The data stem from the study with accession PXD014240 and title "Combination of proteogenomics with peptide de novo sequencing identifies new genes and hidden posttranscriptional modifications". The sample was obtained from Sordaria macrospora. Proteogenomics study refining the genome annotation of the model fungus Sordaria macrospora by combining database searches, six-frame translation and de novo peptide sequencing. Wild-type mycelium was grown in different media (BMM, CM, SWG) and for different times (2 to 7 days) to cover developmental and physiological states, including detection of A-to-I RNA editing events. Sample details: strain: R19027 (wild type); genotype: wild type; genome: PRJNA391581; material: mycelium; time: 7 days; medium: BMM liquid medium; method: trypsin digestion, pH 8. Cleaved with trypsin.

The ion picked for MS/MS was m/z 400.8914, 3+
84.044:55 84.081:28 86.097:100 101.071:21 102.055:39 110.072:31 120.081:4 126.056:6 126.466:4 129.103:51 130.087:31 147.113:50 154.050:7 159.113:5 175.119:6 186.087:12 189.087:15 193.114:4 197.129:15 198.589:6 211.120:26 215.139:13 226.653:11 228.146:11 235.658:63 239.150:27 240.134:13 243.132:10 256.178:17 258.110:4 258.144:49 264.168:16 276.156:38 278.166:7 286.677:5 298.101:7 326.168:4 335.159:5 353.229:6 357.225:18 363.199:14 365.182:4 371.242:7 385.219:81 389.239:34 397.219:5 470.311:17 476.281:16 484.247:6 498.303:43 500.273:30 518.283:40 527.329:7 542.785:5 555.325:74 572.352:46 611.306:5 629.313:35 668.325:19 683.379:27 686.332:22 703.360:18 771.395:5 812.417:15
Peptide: VRELGQEIEK, 99%
Modified residues: none | Precursor mass error: +1.1 ppm | Share of listed intensity explained: 71% | Backbone bonds with an ion: 8 of 9 | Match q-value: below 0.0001 | Taxon: Sordaria macrospora | Measured neutral mass: 1199.652 Da
Identified fragments: 147.113 y1 +K, 276.156 y2 +E, 389.239 y3 +I, 518.283 y4 +E, 703.360 y6 +GQ, 256.178 b2 +VR, 385.219 b3 +E, 193.114 b3++, 498.303 b4 +L, 555.325 b5 +G, 278.166 b5++, 683.379 b6 +Q, 129.103 y1-H2O, 130.087 y1-NH3, 258.144 y2-H2O, 500.273 y4-H2O, 629.313 y5-NH3, 686.332 y6-NH3, 542.785 y9-NH3++, 239.150 b2-NH3, 120.081 b2-NH3++, 357.225 a3, 470.311 a4, 527.329 a5, 186.087 internal-GQ, 215.139 internal-EL-CO, 243.132 internal-EL, 258.110 internal-QE, 84.044 Imm-E-H2O, 84.081 Imm-K-NH3, 86.097 Imm-L/I, 101.071 Imm-Q, 102.055 Imm-E